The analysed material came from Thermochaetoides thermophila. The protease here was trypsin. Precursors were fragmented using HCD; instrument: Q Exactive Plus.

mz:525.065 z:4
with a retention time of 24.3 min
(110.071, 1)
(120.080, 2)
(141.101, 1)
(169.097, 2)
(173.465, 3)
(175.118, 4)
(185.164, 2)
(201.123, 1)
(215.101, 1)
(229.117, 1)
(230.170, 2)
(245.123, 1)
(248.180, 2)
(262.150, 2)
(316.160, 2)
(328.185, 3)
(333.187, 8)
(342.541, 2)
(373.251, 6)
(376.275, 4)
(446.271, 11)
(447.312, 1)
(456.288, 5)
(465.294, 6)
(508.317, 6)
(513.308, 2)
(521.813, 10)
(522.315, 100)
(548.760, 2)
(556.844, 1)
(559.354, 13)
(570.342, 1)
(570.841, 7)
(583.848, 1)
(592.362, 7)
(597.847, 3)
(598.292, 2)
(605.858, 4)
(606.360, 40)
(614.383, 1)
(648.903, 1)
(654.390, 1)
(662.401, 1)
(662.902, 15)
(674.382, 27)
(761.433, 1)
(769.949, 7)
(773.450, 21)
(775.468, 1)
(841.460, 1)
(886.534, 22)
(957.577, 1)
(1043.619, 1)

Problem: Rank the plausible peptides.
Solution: (tmt)-SK(tmt)APSNPALVDLIASR (confidence 99%)

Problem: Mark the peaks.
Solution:
m/z 175.118: y1+
m/z 262.150: y2+
m/z 333.187: y3+
m/z 446.271: y4+
m/z 559.354: y5+
m/z 674.382: y6+
m/z 773.450: y7+
m/z 886.534: y8+
m/z 957.577: y9+
m/z 373.251: b3++
m/z 465.294: b5++
m/z 1043.619: b6+
m/z 522.315: b6++
m/z 570.841: b7++
m/z 606.360: b8++
m/z 662.902: b9++
m/z 769.949: b11++
m/z 245.123: y2-NH3+
m/z 316.160: y3-NH3+
m/z 456.288: b5-H2O++
m/z 513.308: b6-H2O++
m/z 597.847: b8-NH3++
m/z 654.390: b9-NH3++
m/z 761.433: b11-NH3++
m/z 141.101: internal-AP-CO
m/z 169.097: internal-AP
m/z 201.123: internal-DL-CO
m/z 215.101: internal-VD
m/z 229.117: internal-DL
m/z 328.185: internal-LVD
m/z 230.170: intact tag

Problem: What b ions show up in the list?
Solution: b3, b5, b6, b7, b8, b9 and b11.